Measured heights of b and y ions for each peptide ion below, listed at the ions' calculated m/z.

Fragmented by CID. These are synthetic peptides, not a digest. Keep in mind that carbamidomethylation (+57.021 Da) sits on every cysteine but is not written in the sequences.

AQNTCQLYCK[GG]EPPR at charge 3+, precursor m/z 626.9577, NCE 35
(200.103, 5) [b2]
(314.146, 1) [b3]
(369.224, 21) [y3]
(370.706, 5) [y5 2+]
(415.194, 1) [b4]
(450.721, 6) [y6 2+]
(498.267, 5) [y4]
(532.253, 19) [y7 2+]
(588.795, 7) [y8 2+]
(652.824, 1) [y9 2+]
(703.283, 1) [b6]
(732.840, 13) [y10 2+]
(740.405, 3) [y5]
(755.824, 3) [b11 2+]
(783.364, 11) [y11 2+]
(816.367, 3) [b7]
(840.385, 100) [y12 2+]
(900.436, 4) [y6]
(979.430, 1) [b8]
(1063.499, 2) [y7]

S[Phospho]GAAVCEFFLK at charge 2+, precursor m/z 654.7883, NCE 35
(225.027, 4) [b2]
(260.197, 8) [y2]
(296.064, 39) [b3]
(342.192, 3) [y5 2+]
(367.101, 22) [b4]
(407.265, 15) [y3]
(422.207, 2) [y6 2+]
(466.170, 36) [b5]
(507.260, 5) [y8 2+]
(554.334, 13) [y4]
(571.289, 6) [y10 2+]
(626.200, 75) [b6]
(683.376, 12) [y5]
(755.243, 5) [b7]
(843.407, 100) [y6]
(902.311, 5) [b8]
(942.475, 36) [y7]
(1013.512, 50) [y8]
(1049.380, 2) [b9]
(1162.464, 6) [b10]

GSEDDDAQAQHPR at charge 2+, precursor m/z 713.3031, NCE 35
(272.172, 58) [y2]
(389.130, 2) [b4]
(409.231, 52) [y3]
(461.728, 22) [y8 2+]
(504.157, 12) [b5]
(519.242, 29) [y9 2+]
(537.289, 37) [y4]
(576.755, 22) [y10 2+]
(608.326, 71) [y5]
(619.184, 12) [b6]
(641.276, 20) [y11 2+]
(684.792, 5) [y12 2+]
(690.221, 14) [b7]
(736.385, 54) [y6]
(807.422, 53) [y7]
(818.280, 14) [b8]
(889.317, 5) [b9]
(922.449, 24) [y8]
(1017.376, 12) [b10]
(1037.476, 8) [y9]
(1152.503, 5) [y10]
(1154.434, 100) [b11]

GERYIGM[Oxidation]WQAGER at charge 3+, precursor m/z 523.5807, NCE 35
(175.119, 5) [y1]
(187.071, 2) [b2]
(280.643, 2) [y5 2+]
(304.162, 4) [y2]
(343.172, 4) [b3]
(361.183, 50) [y3]
(373.683, 18) [y6 2+]
(412.192, 25) [b7 2+]
(432.220, 100) [y4]
(447.200, 9) [y7 2+]
(475.711, 16) [y8 2+]
(505.232, 41) [b8 2+]
(506.236, 11) [b4]
(560.279, 45) [y5]
(569.261, 81) [b9 2+]
(604.779, 56) [b10 2+]
(613.785, 4) [y10 2+]
(619.320, 21) [b5]
(633.290, 4) [b11 2+]
(676.341, 10) [b6]
(691.835, 5) [y11 2+]
(697.812, 4) [b12 2+]
(746.358, 40) [y6]
(756.357, 1) [y12 2+]
(823.377, 29) [b7]
(950.415, 1) [y8]
(1009.456, 5) [b8]

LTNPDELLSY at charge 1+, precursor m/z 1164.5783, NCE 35
(495.281, 2) [y4]
(541.262, 6) [b5]
(624.324, 4) [y5]
(670.304, 20) [b6]
(739.351, 14) [y6]
(783.388, 57) [b7]
(836.404, 57) [y7]
(896.472, 100) [b8]
(950.447, 18) [y8]
(983.504, 65) [b9]

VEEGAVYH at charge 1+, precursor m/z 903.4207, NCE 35
(319.140, 100) [y2]
(358.161, 7) [b3]
(415.182, 2) [b4]
(418.208, 39) [y3]
(486.219, 38) [b5]
(489.246, 14) [y4]
(546.267, 49) [y5]
(585.288, 54) [b6]
(675.310, 90) [y6]
(748.351, 77) [b7]
(804.352, 9) [y7]

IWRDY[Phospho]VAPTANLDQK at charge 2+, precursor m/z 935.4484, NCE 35
(275.171, 5) [y2]
(300.171, 2) [b2]
(390.198, 7) [y3]
(395.209, 2) [y7 2+]
(443.735, 3) [y8 2+]
(456.272, 8) [b3]
(479.254, 3) [y9 2+]
(503.282, 9) [y4]
(528.788, 2) [y10 2+]
(541.247, 2) [b8 2+]
(571.299, 11) [b4]
(591.771, 4) [b9 2+]
(617.325, 12) [y5]
(627.289, 2) [b10 2+]
(684.311, 5) [b11 2+]
(688.362, 8) [y6]
(707.816, 2) [y12 2+]
(740.853, 10) [b12 2+]
(785.867, 24) [y13 2+]
(789.410, 23) [y7]
(798.366, 4) [b13 2+]
(814.328, 5) [b5]
(862.396, 18) [b14 2+]
(878.906, 16) [y14 2+]
(886.463, 100) [y8]
(913.397, 59) [b6]
(957.500, 21) [y9]
(984.434, 66) [b7]
(1056.568, 3) [y10]
(1081.487, 5) [b8]
(1182.534, 4) [b9]
(1253.571, 8) [b10]
(1299.598, 9) [y11]
(1367.614, 8) [b11]
(1414.625, 8) [y12]
(1480.698, 13) [b12]
(1595.725, 60) [b13]
(1723.784, 2) [b14]

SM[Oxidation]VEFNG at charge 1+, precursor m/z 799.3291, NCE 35
(235.075, 6) [b2]
(334.143, 14) [b3]
(337.151, 5) [y3]
(463.186, 59) [b4]
(466.193, 10) [y4]
(565.262, 30) [y5]
(610.254, 100) [b5]
(724.297, 78) [b6]

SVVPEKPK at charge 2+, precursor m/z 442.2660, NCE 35
(187.108, 29) [b2]
(286.176, 21) [b3]
(299.682, 10) [y5 2+]
(349.216, 43) [y6 2+]
(372.261, 2) [y3]
(598.356, 100) [y5]
(697.424, 22) [y6]

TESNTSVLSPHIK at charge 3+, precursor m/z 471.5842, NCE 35
(231.098, 12) [b2]
(260.197, 1) [y2]
(291.174, 2) [y5 2+]
(347.716, 8) [y6 2+]
(397.256, 4) [y3]
(494.309, 12) [y4]
(533.220, 1) [b5]
(548.311, 2) [y10 2+]
(577.278, 1) [b11 2+]
(581.341, 18) [y5]
(591.828, 100) [y11 2+]
(620.252, 3) [b6]
(633.820, 2) [b12 2+]
(656.349, 5) [y12 2+]
(694.425, 20) [y6]
(719.321, 6) [b7]
(793.493, 4) [y7]

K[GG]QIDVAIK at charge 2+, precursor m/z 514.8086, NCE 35
(147.113, 5) [y1]
(260.197, 20) [y2]
(300.161, 4) [b4 2+]
(329.710, 3) [y6 2+]
(331.234, 30) [y3]
(349.695, 3) [b5 2+]
(371.204, 34) [b2]
(385.214, 7) [b6 2+]
(393.740, 5) [y7 2+]
(430.302, 80) [y4]
(441.756, 9) [b7 2+]
(484.288, 35) [b3]
(545.329, 40) [y5]
(599.315, 52) [b4]
(658.413, 100) [y6]
(698.383, 25) [b5]
(769.420, 37) [b6]
(786.472, 18) [y7]
(882.504, 50) [b7]

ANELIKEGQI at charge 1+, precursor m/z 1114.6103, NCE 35
(315.130, 1) [b3]
(428.214, 27) [b4]
(541.298, 42) [b5]
(574.320, 71) [y5]
(669.393, 19) [b6]
(687.404, 22) [y6]
(798.436, 100) [b7]
(800.488, 15) [y7]
(855.457, 28) [b8]
(929.530, 7) [y8]
(983.516, 79) [b9]
(1043.573, 2) [y9]